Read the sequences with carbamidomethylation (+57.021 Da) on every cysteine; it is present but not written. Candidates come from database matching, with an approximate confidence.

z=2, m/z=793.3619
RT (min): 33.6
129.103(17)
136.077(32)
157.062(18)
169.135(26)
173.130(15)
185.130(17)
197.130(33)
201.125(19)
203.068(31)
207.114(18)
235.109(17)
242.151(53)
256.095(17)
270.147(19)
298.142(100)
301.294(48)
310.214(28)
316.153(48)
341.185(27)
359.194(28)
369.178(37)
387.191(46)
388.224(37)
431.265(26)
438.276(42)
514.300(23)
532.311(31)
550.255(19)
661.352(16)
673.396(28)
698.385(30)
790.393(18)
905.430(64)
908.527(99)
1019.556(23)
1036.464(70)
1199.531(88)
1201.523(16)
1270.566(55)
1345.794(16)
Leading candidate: N(+0.98)SIAYMDEETGNLK [98%]
PTMs: deamidation on N1 | Precursor error: +7.2 ppm | Share of listed intensity explained: 60% | Bonds covered: 9 of 13 | Source protein: Collagen alpha-2(I) chain (COL1A2, P08123) | Location: 1274-1287 | Order not shown by the fragments: N1-S2, G11-K14
Assigned peaks:
129.103(17) = y1-H2O+
136.077(32) = immonium Y
157.062(18) = unknown
169.135(26) = unknown
173.130(15) = internal-SI-CO
185.130(17) = internal-IA
197.130(33) = unknown
201.125(19) = internal-SI
203.068(31) = b2+
207.114(18) = internal-AY-CO
235.109(17) = internal-AY
242.151(53) = unknown
256.095(17) = unknown
270.147(19) = unknown
298.142(100) = b3-H2O+
301.294(48) = unknown
310.214(28) = unknown
316.153(48) = b3+
341.185(27) = unknown
359.194(28) = a4+
369.178(37) = b4-H2O+
387.191(46) = b4+
388.224(37) = unknown
431.265(26) = y4+
438.276(42) = unknown
514.300(23) = y5-H2O+
532.311(31) = y5+
550.255(19) = b5+
661.352(16) = y6+
673.396(28) = unknown
698.385(30) = unknown
790.393(18) = y7+
905.430(64) = y8+
908.527(99) = unknown
1019.556(23) = unknown
1036.464(70) = y9+
1199.531(88) = y10+
1201.523(16) = unknown
1270.566(55) = y11+
1345.794(16) = unknown

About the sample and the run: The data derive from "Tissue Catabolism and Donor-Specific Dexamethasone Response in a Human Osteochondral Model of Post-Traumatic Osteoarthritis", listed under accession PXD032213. Origin (species): Homo sapiens. Sample conditions: material: explant culture medium; clinical group: normal (Collins grade 0-1); treatment: mechanical injury + TNF-alpha/IL-6/sIL-6R; dose: 60% strain impact; 25 ng/mL TNF-alpha + 50 ng/mL IL-6 + 250 ng/mL sIL-6R; time: pooled medium days 3-21; medium: low-glucose phenol red-free DMEM. For digestion, trypsin was used. For these measurements the instrument was Q Exactive HF-X and fragmentation was done by HCD.